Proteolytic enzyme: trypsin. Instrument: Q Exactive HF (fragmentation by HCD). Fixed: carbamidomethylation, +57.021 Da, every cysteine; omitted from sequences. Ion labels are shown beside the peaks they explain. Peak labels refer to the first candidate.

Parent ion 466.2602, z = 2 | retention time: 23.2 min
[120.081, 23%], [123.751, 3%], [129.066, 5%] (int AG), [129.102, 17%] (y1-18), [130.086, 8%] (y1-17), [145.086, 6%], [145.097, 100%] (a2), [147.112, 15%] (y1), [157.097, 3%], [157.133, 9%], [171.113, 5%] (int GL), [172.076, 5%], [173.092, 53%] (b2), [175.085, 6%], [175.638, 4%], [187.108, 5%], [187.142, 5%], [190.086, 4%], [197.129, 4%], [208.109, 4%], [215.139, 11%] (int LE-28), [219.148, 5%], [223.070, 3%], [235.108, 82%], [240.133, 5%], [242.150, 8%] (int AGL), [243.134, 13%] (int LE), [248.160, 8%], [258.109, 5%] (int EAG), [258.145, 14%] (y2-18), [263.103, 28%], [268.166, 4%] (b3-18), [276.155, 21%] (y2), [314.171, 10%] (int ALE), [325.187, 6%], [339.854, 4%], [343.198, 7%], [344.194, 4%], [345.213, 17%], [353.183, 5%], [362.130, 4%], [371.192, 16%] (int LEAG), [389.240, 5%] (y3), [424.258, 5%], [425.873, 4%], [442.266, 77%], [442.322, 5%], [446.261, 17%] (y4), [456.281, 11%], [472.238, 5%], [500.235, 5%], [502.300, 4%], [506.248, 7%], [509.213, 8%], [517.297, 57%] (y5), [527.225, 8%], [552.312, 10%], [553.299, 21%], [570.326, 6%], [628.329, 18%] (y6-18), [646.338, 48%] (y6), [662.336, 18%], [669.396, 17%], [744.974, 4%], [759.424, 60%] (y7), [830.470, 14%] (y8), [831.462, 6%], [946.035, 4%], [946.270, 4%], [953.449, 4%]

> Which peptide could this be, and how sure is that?
TALEAGLEK
Confidence: 99%

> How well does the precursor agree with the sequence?
Since the calculated m/z is 466.2584, the error works out to +3.9 ppm.

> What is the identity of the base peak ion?
At m/z 145.097 the ion is a2, which denotes the first 2 residues (TA), charge 1+, minus CO.

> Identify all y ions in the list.
y1, y2, y3, y4, y5, y6, y7 and y8.